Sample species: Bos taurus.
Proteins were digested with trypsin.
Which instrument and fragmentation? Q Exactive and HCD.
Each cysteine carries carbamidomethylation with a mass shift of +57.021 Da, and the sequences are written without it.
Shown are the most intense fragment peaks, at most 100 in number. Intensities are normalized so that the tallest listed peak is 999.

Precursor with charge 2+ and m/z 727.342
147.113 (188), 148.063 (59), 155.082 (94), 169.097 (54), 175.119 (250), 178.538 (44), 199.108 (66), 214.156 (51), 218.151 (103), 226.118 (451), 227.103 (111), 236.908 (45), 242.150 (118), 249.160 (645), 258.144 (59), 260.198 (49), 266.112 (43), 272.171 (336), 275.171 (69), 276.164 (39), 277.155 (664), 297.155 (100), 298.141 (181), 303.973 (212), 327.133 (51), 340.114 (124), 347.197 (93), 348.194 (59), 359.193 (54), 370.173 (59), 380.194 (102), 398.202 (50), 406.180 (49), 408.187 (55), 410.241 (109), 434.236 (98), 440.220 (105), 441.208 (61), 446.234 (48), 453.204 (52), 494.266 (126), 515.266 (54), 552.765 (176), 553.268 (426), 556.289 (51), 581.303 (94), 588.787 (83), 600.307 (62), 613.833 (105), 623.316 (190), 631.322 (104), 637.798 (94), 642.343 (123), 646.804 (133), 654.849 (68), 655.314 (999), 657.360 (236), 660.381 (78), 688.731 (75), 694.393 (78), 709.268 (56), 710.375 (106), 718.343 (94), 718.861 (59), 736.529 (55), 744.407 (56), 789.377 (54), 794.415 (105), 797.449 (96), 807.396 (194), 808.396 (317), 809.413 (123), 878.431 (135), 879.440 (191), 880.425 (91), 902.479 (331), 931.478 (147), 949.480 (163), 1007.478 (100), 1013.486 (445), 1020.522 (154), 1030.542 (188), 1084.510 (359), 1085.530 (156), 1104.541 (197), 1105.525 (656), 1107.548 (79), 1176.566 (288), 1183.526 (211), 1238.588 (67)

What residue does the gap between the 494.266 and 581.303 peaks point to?
The gap equals 87.037 and corresponds to serine (S), which has a residue mass of 87.032.

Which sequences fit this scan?
GSPQAGM(+15.99)DLSFATR
Confidence: 0.99
Competing matches: n/a

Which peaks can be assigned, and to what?
y1 = 175.119 | y2 = 276.164 | y3 = 347.197 | y4 = 494.266 | y5 = 581.303 | y6 = 694.393 | y7 = 809.413 | y9 = 1013.486 | y10 = 1084.510 | y12++ = 655.314 | b4 = 370.173 | b5 = 441.208 | y12-CH4SO++ = 623.316 | y12-NH3++ = 646.804 | precursor-H2O++ = 718.343 | PQA internal = 297.155 | LSF internal = 348.194

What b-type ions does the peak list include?
b4 and b5.